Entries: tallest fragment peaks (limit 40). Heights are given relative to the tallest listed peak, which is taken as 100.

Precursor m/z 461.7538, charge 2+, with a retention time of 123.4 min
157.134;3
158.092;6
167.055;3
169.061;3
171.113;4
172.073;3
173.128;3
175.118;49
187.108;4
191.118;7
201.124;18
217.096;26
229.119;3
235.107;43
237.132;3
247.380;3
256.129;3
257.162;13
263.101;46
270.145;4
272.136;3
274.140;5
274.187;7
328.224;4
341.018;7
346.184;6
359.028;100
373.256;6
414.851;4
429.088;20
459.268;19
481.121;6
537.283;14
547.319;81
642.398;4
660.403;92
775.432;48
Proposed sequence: FDLSSVVR
Chance of being right: 99%
PTMs: none
Elemental formula: C41H67N11O13
Share of listed intensity explained: 64%
Backbone bonds with an ion: 6 of 7
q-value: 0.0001
Protein: aconitate hydratase (PA0794, Q9I5E4)
Precursor neutral mass: 921.493 Da
Residues the ladder does not order: none
Explained peaks: 175.118 y1; 274.187 y2; 373.256 y3; 547.319 y5; 660.403 y6; 775.432 y7; 263.101 b2; 158.092 y1-NH3; 257.162 y2-NH3; 642.398 y6-H2O; 235.107 a2; 173.128 int LS-CO; 187.108 int SV; 201.124 int LS; 229.119 int DL; 256.129 int SSV-H2O; 274.140 int SSV

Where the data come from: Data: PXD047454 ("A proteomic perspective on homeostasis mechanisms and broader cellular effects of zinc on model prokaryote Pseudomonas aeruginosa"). The biological material was derived from Pseudomonas aeruginosa PAO1. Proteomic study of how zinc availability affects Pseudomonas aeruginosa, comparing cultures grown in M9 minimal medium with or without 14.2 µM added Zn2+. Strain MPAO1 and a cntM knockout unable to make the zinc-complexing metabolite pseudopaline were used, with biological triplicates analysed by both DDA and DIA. Recorded for this sample: material: cells; medium: M9 minimal medium; time: 16 h (mid-log phase). Proteins were cut into peptides with trypsin. MS used: Q Exactive.